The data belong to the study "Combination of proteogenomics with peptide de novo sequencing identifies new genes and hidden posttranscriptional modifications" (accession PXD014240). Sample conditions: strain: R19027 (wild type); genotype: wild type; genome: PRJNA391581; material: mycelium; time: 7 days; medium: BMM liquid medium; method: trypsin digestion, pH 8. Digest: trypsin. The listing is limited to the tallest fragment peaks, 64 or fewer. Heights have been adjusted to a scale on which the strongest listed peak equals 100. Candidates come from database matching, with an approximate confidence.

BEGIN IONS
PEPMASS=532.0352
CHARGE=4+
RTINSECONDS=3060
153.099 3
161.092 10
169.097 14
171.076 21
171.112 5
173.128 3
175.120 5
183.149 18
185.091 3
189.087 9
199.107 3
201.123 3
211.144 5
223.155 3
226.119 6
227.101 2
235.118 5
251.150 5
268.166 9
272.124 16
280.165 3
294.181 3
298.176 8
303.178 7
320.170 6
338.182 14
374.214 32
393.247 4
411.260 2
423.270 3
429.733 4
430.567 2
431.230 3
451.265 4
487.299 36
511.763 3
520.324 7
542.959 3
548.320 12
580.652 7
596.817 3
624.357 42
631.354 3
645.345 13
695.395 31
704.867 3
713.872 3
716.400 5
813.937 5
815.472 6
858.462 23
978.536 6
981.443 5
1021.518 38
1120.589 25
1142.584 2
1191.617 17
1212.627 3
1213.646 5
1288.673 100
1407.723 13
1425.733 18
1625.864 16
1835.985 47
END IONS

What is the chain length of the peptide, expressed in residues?
20 residues in total.

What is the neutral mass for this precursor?
With 1.00728 as the proton mass, (m/z − 1.00728) × 4 = 2124.112 Da.

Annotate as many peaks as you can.
mz,ion
175.120,y1
303.178,y3
374.214,y4
487.299,y5
624.357,y6
695.395,y7
858.462,y8
429.733,y8^2+
1021.518,y9
1120.589,y10
1191.617,y11
1288.673,y12
1425.733,y13
1625.864,y15
1835.985,y17
189.087,b2
704.867,y13-NH3^2+
171.076,b2-H2O
272.124,b3-H2O
161.092,a2
169.097,int(PA)
171.112,int(AV)
173.128,int(IS-CO)
183.149,int(PI-CO)
199.107,int(TP)
201.123,int(IS)
211.144,int(PI)
223.155,int(LH-CO)
235.118,int(HP)
251.150,int(LH)
268.166,int(PAV)
280.165,int(PIS-H2O)
298.176,int(PIS)
320.170,int(SLH-H2O)
338.182,int(SLH)
411.260,int(PISL)
431.230,int(PAVY)
451.265,int(ISLH)
548.320,int(PISLH)

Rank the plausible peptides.
STTPISLHPAVYYAHLAGAR
Match confidence: 99%

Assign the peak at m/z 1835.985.
That peak, m/z 1835.985, is y17: the last 17 residues (PISLHPAVYYAHLAGAR), charge 1+.

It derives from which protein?
Piwi domain-containing protein (SMACR_08605, A0A8S8ZP79), residues 843 to 862.

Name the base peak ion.
Peak at m/z 1288.673, assigned y12: the last 12 residues (PAVYYAHLAGAR), charge 1+.